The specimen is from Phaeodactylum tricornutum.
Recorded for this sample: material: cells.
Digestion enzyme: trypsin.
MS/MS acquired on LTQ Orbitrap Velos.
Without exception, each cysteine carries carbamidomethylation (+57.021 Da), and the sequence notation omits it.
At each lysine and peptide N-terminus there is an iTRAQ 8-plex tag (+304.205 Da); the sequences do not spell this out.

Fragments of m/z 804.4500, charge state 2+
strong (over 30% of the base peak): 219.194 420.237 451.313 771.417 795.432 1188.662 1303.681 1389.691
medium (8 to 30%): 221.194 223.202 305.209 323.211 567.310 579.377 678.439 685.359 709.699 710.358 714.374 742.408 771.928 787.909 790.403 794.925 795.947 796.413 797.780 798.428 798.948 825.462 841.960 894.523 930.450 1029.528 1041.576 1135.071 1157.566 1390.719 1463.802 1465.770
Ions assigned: 420.237: b1 | 451.313: y1 | 567.310: b2 | 579.377: y2 | 678.439: y3 | 714.374: b3 | 795.432: precursor-H2O²⁺ | 795.947: precursor-NH3²⁺ | 894.523: y5 | 930.450: b5 | 1029.528: b6 | 1041.576: y6 | 1157.566: b7 | 1188.662: y7
Leading candidate: DFFSEVQK
Confidence in the match: 0.99
Bonds covered: 6 of 7
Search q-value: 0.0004
Protein match: Transketolase (PTTT1_LOCUS46362, A0A8J9SVE5)
Location: 311-318
Neutral mass: 1606.885 Da